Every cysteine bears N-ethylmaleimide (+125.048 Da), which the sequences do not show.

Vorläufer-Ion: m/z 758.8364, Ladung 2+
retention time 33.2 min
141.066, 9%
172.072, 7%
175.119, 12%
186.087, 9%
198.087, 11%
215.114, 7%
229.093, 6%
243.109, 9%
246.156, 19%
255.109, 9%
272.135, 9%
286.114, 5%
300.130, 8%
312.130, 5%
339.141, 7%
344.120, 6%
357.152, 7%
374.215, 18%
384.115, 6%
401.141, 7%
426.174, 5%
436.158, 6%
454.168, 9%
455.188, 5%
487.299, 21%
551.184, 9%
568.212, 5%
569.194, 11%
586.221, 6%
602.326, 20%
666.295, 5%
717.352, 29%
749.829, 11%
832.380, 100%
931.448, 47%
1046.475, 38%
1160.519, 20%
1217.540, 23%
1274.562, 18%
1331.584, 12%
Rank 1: QGGGGAGGSEEQ[Deamidated]SAPAR [likely]
Precursor neutral mass: 1515.658 Da
Explained peaks:
y1	175.119
y2	246.156
y12	1160.519
y13	1217.540
y14	1274.562
y15	1331.584
y15^2	666.295
b2	186.087
b3	243.109
b4	300.130
b5	357.152
b5-H2O	339.141
a3	215.114
a4	272.135
precursor-H2O^2	749.829
int(GGG)	172.072
int(GGGG)	229.093

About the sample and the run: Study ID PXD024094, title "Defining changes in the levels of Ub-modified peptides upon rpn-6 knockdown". The sample was obtained from Caenorhabditis elegans. Worms lysed in urea, trypsin digested, diGly (K-ε-GG) antibody enrichment of Ub-peptides, C18 StageTip cleanup, label-free LC-MS/MS on Q Exactive Plus. Sample conditions: material: whole worms; genotype: wild type; time: day 5 of adulthood; extract: diGly (K-ε-GG) peptide enrichment; treatment: rpn-6 RNAi. Digestion enzyme: trypsin. Fragmented using HCD.